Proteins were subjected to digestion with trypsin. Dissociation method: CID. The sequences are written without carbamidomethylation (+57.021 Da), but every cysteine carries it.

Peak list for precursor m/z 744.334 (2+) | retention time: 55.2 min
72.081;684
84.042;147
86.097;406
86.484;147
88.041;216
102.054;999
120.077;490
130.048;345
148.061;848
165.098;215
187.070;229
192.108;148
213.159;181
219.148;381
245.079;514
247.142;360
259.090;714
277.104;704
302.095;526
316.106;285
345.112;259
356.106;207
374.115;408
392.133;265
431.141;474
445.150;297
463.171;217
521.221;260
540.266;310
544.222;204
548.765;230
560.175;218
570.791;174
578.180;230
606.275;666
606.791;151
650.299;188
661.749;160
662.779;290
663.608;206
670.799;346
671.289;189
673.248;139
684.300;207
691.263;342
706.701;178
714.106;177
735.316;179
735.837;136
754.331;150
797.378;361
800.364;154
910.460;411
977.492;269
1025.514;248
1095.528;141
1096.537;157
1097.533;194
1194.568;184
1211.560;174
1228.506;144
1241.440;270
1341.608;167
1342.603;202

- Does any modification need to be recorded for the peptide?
  No, none to report.

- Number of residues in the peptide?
  Its length is 13 residues.

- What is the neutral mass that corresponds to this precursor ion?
  Neutral mass: 1486.653 Da; formula: (m/z − 1.00728) × 2.

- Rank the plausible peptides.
  VFEGHNILDADEE
Probability: 99%
Runners-up: none in contention

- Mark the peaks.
  72.08 -> imm. V | 86.10 -> imm. L/I | 102.05 -> imm. E | 120.08 -> imm. F | 130.05 -> y1-H2O | 148.06 -> y1 | 187.07 -> internal-EG | 219.15 -> a2 | 247.14 -> b2 | 259.09 -> y2-H2O | 277.10 -> y2 | 302.10 -> internal-DAD | 374.12 -> y3-H2O | 392.13 -> y3 | 431.14 -> internal-DADE | 445.15 -> y4-H2O | 463.17 -> y4 | 540.27 -> b10-NH3++ | 548.77 -> b10++ | 560.18 -> y5-H2O | 578.18 -> y5 | 606.28 -> b11++ | 670.80 -> b12++ | 684.30 -> b6 | 691.26 -> y6 | 735.32 -> p-H2O++ | 735.84 -> p-NH3++ | 797.38 -> b7 | 910.46 -> b8 | 1025.51 -> b9 | 1096.54 -> b10 | 1097.53 -> b10 isotope | 1211.56 -> b11

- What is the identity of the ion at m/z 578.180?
  The signal at m/z 578.180 corresponds to y5, namely the last 5 residues (DADEE), charge 1+.

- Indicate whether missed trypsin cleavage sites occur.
  No site was missed.

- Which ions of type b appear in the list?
  b2, b6, b7, b8, b9, b10, b11 and b12.

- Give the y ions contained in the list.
  y1, y2, y3, y4, y5 and y6.